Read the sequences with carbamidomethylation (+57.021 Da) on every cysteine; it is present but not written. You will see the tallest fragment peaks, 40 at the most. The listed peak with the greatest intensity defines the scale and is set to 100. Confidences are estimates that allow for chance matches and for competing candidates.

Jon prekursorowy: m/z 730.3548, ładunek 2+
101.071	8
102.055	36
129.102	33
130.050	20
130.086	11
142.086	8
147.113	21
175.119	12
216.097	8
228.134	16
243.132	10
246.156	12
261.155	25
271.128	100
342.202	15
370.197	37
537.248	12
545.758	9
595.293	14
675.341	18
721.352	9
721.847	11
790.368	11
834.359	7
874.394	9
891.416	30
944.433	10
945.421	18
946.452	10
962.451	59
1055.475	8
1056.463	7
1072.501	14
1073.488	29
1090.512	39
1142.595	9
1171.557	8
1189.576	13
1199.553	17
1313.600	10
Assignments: immonium Q = 101.07 | immonium E = 102.06 | y1-H2O = 129.10 | y1-NH3 = 130.09 | b1 = 142.09 | y1 = 147.11 | int(VQ) = 228.13 | a2 = 243.13 | y2 = 261.16 | b2 = 271.13 | a3 = 342.20 | b3 = 370.20 | y9-NH3^2 = 537.25 | y9^2 = 545.76 | y10^2 = 595.29 | y5 = 675.34 | precursor-H2O^2 = 721.35 | precursor-NH3^2 = 721.85 | y6 = 790.37 | y7-NH3 = 874.39 | y7 = 891.42 | y8-NH3 = 945.42 | y8 = 962.45 | y9-H2O = 1072.50 | y9-NH3 = 1073.49 | y9 = 1090.51 | a10 = 1171.56 | y10 = 1189.58 | b10 = 1199.55 | b11 = 1313.60
Assignment: [+27.9949]-LEVQATDREENK (confidence 85%) or anything else (confidence 15%)
Precursor mass error: -0.0 ppm
Order taken from the database: R8-E10

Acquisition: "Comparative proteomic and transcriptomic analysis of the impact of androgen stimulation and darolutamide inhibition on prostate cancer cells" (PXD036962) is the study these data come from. Sample organism: Homo sapiens. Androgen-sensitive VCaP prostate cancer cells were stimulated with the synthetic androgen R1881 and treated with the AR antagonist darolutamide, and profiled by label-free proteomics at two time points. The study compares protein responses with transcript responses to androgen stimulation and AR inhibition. Conditions of this sample: strain: VCaP; material: prostate cancer cell line. Proteins were cut into peptides with trypsin. These are HCD spectra acquired on Q Exactive Plus.